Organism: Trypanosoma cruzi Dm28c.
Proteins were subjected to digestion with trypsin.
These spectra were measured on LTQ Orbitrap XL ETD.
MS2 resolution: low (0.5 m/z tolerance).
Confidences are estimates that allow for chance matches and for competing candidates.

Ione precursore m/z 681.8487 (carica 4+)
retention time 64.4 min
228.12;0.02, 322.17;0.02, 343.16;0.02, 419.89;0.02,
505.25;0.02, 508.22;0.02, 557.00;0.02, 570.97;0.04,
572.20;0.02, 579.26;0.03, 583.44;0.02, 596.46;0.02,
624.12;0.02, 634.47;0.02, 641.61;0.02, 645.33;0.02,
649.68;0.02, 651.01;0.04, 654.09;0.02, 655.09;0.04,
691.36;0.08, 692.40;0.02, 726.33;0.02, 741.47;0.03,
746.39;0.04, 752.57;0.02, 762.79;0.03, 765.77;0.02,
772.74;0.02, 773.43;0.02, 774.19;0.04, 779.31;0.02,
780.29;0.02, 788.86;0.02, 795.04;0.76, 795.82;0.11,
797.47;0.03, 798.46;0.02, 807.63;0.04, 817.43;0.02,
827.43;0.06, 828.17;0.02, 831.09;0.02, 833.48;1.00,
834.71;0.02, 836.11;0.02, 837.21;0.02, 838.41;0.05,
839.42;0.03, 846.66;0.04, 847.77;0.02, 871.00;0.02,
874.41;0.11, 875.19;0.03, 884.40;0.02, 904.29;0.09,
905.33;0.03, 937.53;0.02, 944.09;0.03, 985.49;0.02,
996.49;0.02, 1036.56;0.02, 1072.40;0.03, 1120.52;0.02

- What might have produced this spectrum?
  * NLDPSVNDEKLKEVFSAFGEVTSAK [very strong]

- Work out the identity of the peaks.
  833.48 [y23^3+] | 795.04 [y22^3+] | 691.36 [y7] | 944.09 [b17^2+] | 996.49 [y10] | 228.12 [b2] | 505.25 [y5] | 692.40 [y7 iso1]

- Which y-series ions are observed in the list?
  y5, y7, y10, y22 and y23.

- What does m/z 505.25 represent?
  You are looking at y5 at m/z 505.25, which corresponds to the last 5 residues (VTSAK), charge 1+.

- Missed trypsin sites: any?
  It contains 2, located after K10 and K12.

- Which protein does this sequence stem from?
  Polyadenylate-binding protein (TCDM_00069, V5DUJ1), residues 190 to 214.